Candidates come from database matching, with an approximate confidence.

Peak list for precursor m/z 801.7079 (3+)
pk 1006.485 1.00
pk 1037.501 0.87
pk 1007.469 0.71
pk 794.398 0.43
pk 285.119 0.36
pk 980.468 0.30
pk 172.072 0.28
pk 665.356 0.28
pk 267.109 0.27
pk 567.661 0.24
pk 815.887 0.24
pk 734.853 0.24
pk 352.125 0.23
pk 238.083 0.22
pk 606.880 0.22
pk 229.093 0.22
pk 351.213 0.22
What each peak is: 665.36 [y5]; 794.40 [y6 +E]; 1006.49 [y8 +PD]; 815.89 [y13^2]; 980.47 [y16^2 +ESI]; 1037.50 [y18^2 +GG]; 172.07 [b2 +GN]; 229.09 [b3 +G]
Putative peptide: GNGTGGESIYGEKFPDENFKEK, 90%
PTMs: none
Chemical formula: C105H155N27O38
Mass error: -0.3 ppm
Explained intensity: 57%
Bond coverage: 8 of 21
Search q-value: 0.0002
Observed mass: 2402.102 Da
Residues the ladder does not order: G1-N2, E7-I9, Y10-F14, P15-D16, N18-K22

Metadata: Sample organism: Caenorhabditis elegans. Conditions of this sample: material: whole animals, neuronal proteins labelled by TurboID; genotype: pkc-1(nj3) loss of function; pan-neuronal TurboID; time: young adult; extract: streptavidin-enriched proteins, total peptides. Proteins were cut into peptides with trypsin. Acquisition: HCD on Q Exactive HF.